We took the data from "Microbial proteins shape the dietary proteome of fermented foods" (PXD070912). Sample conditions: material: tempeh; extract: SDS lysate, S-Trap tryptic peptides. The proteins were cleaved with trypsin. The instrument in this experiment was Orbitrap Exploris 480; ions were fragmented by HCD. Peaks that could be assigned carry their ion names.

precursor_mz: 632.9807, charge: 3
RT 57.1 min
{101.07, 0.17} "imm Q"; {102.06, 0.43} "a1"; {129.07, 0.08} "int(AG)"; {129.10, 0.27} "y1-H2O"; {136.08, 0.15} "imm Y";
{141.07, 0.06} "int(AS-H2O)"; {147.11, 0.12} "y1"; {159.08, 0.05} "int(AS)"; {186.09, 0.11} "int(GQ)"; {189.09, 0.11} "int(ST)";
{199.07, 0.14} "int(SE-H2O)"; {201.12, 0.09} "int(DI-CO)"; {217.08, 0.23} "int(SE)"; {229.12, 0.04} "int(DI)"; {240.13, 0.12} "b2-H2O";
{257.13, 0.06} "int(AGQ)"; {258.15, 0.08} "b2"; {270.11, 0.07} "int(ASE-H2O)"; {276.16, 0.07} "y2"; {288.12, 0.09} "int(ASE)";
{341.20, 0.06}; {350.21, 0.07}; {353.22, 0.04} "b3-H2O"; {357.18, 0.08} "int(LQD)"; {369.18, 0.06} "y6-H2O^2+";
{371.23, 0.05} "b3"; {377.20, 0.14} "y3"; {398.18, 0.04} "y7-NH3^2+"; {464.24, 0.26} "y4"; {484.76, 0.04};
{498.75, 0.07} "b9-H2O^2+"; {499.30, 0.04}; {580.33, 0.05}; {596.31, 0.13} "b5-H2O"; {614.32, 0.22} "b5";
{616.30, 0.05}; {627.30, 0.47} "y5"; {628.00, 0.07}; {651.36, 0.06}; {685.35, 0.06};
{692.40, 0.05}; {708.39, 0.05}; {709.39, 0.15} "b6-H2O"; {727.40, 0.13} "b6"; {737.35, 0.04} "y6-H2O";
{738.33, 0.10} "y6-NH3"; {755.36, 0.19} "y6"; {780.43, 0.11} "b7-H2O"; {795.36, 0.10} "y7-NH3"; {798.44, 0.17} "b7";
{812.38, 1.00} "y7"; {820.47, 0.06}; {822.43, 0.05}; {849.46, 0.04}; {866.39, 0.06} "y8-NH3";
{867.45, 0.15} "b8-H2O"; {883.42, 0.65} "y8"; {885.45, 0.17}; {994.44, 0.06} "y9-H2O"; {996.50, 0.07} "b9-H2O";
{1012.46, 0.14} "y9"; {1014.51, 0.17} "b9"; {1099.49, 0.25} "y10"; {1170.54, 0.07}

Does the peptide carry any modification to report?
Negative.

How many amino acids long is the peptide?
17 amino acid residues.

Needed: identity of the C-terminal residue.
Residue: lysine (K).

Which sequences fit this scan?
EKLQDIASEAGQYSTEK
Conf.: high

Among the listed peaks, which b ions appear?
b2, b3, b5, b6, b7 and b9.

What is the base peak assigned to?
The signal at m/z 812.38 is annotated y7: the last 7 residues (GQYSTEK), charge 1+.